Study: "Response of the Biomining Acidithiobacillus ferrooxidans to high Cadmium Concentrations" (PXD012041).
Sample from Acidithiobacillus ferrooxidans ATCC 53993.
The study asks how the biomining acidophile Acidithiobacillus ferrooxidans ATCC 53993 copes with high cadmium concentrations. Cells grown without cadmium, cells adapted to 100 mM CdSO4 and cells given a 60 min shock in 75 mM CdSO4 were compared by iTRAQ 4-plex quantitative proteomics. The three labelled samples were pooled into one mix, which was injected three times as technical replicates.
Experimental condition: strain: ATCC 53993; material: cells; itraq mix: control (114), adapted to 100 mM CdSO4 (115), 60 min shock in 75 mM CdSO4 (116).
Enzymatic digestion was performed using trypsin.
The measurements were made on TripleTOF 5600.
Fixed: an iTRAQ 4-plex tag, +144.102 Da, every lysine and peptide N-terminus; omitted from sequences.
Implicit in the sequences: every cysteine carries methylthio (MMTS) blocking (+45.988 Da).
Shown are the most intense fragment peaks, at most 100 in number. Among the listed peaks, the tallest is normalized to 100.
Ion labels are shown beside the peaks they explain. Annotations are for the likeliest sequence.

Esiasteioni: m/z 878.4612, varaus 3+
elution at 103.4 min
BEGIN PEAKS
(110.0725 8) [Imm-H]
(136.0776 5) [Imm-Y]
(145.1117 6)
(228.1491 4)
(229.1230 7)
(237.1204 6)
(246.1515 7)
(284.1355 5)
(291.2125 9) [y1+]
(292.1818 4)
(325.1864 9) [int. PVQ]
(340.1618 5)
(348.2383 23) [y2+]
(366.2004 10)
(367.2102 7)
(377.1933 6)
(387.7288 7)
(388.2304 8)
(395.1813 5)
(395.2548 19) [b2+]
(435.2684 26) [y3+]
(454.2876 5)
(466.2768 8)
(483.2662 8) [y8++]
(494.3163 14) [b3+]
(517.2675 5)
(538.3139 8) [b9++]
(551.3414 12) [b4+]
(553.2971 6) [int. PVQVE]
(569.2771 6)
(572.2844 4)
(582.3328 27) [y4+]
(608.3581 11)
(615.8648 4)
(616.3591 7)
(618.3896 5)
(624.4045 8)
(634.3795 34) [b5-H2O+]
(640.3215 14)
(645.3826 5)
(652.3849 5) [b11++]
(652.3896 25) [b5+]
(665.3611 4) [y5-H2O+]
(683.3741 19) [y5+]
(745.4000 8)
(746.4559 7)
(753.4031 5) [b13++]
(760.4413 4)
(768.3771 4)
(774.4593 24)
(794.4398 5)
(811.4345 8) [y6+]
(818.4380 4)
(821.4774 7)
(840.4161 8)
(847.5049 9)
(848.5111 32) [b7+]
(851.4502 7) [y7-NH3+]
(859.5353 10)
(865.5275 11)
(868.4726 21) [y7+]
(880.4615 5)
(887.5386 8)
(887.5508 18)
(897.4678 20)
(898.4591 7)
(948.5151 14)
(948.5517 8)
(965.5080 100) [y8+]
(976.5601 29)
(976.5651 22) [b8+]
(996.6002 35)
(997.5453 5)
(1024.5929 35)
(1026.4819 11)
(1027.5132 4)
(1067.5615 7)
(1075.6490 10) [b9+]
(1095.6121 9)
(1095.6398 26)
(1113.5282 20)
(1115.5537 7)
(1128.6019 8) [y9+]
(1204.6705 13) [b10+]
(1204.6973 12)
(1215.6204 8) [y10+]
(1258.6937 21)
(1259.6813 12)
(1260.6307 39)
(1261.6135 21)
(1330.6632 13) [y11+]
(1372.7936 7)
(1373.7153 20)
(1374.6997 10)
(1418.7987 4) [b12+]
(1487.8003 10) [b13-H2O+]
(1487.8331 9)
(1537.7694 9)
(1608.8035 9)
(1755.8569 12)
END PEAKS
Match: IHVGTPVQVEVDSYPGQTFSGK, probability 0.99
Monoisotopic mass: 2632.3741 Da
Precursor mass error: -4.7 ppm
Backbone bonds with an ion: 19 of 21
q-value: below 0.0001
Protein: Efflux RND transporter periplasmic adaptor subunit (DN052_00080, A0A2W1K4W2)
Residues: 214-235
Taxon: Acidithiobacillus ferrooxidans
Observed mass: 2632.362 Da